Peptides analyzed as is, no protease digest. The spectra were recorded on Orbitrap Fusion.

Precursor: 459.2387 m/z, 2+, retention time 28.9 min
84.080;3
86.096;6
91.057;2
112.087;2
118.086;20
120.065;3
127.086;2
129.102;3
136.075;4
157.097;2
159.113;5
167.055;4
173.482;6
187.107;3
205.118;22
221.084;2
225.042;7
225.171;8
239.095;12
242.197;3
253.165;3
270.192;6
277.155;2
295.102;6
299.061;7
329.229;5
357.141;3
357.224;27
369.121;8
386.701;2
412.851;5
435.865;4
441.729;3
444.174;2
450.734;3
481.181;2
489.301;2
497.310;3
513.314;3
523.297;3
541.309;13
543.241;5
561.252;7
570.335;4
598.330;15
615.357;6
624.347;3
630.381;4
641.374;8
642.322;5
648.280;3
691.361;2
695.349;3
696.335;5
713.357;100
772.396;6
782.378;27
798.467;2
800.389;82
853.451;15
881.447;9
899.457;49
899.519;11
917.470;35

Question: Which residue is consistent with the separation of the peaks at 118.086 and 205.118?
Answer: A difference of 87.032 is observed; it matches serine (S), residue mass 87.032.

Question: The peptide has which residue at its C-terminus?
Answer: Valine, V.

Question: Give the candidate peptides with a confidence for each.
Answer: RLSPSGDSV
Probability: 99%
Also possible: none

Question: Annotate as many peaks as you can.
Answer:
ion	m/z
b7	713.36
b8	800.39
prec	917.47
b8-H2O	782.38
b3	357.22
y2	205.12
y1	118.09
b6	598.33
b5	541.31
y6	561.25
a8	772.40
b2	270.19
immonium L/I	86.10
y6-H2O	543.24
b7-NH3	696.34
a3	329.23
a6	570.34
y2-H2O	187.11
a5	513.31
b5-H2O	523.30
a2	242.20
b2-NH3	253.17
int. PSGD	357.14
b7-H2O	695.35
y7	648.28
immonium R-NH3	112.09
int. PSGDS	444.17